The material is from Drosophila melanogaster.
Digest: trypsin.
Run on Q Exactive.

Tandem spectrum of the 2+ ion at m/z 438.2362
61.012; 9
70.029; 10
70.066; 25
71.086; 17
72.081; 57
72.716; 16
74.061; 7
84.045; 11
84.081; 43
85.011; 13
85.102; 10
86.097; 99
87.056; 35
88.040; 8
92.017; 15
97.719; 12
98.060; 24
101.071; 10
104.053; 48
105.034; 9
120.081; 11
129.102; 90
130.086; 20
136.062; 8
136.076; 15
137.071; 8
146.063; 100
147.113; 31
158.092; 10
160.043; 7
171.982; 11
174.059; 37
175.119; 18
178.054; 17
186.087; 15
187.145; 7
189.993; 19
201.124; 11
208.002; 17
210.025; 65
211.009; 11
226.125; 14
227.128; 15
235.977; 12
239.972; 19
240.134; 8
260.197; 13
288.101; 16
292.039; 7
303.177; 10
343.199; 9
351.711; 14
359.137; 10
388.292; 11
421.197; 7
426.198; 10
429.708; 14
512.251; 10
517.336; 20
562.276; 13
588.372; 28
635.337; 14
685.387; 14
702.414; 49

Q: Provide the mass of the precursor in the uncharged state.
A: 874.458 Da, which is the difference m/z − 1.00728 multiplied by 2.

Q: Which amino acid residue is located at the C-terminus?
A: It is lysine (K).

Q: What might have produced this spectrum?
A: (ac)-MNAEKLK
Posterior probability: 99%

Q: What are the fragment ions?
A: 84.045 (E-H2O immonium); 84.081 (K-NH3 immonium); 86.097 (L/I immonium); 87.056 (N immonium); 104.053 (M immonium); 129.102 (y1-H2O); 130.086 (y1-NH3); 146.063 (a1); 147.113 (y1); 174.059 (b1); 260.197 (y2); 288.101 (b2); 343.199 (y6-NH3++); 351.711 (y6++); 359.137 (b3); 388.292 (y3); 517.336 (y4); 588.372 (y5); 685.387 (y6-NH3); 702.414 (y6)